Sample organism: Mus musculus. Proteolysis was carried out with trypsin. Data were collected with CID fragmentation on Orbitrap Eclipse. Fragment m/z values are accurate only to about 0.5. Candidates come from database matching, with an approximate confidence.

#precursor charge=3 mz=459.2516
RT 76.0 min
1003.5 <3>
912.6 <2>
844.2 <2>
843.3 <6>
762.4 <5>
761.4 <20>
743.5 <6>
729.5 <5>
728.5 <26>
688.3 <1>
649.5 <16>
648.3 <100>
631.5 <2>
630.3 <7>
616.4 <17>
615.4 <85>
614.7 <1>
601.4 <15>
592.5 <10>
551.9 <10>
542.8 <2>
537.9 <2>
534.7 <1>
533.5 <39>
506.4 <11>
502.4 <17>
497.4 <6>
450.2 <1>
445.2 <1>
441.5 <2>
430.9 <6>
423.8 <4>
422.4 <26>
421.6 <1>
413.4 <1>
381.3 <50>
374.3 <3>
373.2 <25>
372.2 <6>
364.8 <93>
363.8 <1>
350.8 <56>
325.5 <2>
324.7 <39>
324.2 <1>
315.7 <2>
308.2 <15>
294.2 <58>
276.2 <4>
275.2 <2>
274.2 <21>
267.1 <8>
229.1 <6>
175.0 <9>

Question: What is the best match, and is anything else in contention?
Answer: [TMTpro]-EVPEDEVVR, probability 99%

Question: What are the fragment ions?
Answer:
175.0: y1
274.2: y2
373.2: y3
843.3: y7
422.4: y7++
533.5: b2
267.1: b2++
630.3: b3
1003.5: b6
551.9: b7++
601.4: b8++
364.8: y6-H2O++
592.5: b8-H2O++
502.4: b6++ or y4
374.3: y3 13C
844.2: y7 13C

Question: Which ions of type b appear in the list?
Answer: b2, b3, b6, b7 and b8.